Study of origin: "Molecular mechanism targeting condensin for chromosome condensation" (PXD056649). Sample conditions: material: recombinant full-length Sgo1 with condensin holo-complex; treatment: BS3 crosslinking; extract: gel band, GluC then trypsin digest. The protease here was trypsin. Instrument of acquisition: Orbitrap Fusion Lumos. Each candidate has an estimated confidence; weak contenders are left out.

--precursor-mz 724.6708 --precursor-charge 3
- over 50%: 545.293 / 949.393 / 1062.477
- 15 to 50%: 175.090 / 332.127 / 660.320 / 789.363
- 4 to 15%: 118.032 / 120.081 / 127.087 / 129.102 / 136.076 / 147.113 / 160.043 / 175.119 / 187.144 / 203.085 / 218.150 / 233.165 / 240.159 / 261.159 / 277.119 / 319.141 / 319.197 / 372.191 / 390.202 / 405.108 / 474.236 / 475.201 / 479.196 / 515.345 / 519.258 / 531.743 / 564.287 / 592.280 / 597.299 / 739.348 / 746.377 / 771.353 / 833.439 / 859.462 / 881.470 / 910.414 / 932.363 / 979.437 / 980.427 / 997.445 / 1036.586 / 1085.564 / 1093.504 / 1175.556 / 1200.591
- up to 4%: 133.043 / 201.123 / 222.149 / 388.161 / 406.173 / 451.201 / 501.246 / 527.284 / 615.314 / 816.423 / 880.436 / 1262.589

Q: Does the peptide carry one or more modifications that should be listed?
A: Yes. On the peptide: carbamidomethylation on C12.

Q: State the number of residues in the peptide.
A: Length: 19 residues.

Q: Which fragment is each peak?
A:
147.11,y1
218.15,y2
319.20,y3
545.29,y5
660.32,y6
789.36,y7
949.39,y8
475.20,y8^2+
1062.48,y9
531.74,y9^2+
1175.56,y10
1262.59,y11
203.09,b2
332.13,b3
479.20,b4
592.28,b5
739.35,b6
910.41,b8
997.45,b9
129.10,y1-H2O
201.12,y2-NH3
527.28,y5-H2O
771.35,y7-H2O
932.36,y8-NH3
979.44,b9-H2O
980.43,b9-NH3
1093.50,b10-NH3
175.09,a2
451.20,a4
564.29,a5
233.17,int(FI-CO)
261.16,int(FI)
277.12,int(EF)
319.14,int(FGN)
372.19,int(GNSL)
390.20,int(EFI)
405.11,int(C(cam)ED)
406.17,int(FGNS)
474.24,int(SLIC(cam))
120.08,Imm-F
133.04,Imm-C(cam)

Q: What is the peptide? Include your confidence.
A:
#1 AMEFIFGNSLIC(cam)EDPETAK - very high

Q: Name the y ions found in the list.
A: y1, y2, y3, y5, y6, y7, y8, y9, y10 and y11.

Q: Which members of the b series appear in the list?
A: b2, b3, b4, b5, b6, b8 and b9.

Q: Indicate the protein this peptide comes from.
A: Structural maintenance of chromosomes protein 2 (SMC2, P38989), residues 621 to 639.